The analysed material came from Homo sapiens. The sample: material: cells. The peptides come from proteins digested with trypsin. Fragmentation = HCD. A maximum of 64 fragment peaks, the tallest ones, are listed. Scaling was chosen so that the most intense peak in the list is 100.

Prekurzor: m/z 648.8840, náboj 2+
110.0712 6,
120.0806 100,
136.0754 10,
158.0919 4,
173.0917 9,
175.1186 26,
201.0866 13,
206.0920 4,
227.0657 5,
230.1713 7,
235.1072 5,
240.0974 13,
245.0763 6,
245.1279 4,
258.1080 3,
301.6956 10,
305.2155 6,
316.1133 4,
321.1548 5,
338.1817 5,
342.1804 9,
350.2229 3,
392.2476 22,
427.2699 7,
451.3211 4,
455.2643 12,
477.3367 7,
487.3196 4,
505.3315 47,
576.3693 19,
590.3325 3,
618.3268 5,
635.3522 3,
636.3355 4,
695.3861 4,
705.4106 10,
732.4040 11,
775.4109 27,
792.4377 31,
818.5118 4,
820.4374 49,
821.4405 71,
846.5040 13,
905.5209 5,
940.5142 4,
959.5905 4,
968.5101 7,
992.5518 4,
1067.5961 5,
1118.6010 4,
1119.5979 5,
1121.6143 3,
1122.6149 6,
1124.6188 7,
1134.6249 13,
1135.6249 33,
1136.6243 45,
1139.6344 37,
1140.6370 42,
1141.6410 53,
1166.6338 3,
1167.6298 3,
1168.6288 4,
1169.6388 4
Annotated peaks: F immonium 120.08 | b(2) 505.33 | y(6) 792.44 | y(6)-NH3 775.41 | y(1) 175.12 | b(1) 392.25 | b(5) 846.50 | internal LPPF 455.26 | Y immonium 136.08 | internal PPF 342.18 | a(2) 477.34 | whole tag 305.22 | y(2)-NH3 321.15 | y(7) 905.52 | internal PPFIY 618.33 | y(2) 338.18 | a(5) 818.51 | b(2)-H2O 487.32 | y(5) 695.39 | y(1)-NH3 158.09 | b(6) 959.59
Best candidate: (+304.21)-SLPPFIYR
Estimated confidence: almost certain, 99%
PTMs: a TMTpro tag on the N-terminus
Chemical formula: C57[13C]7H98N12[15N]2O14
Theoretical neutral mass: 1295.7562 Da
Mass error: -2.2 ppm
Bond coverage: 6 of 7
Source protein: Zinc finger CCHC domain-containing protein 8 (ZCCHC8, Q6NZY4)
Protein's organism: Homo sapiens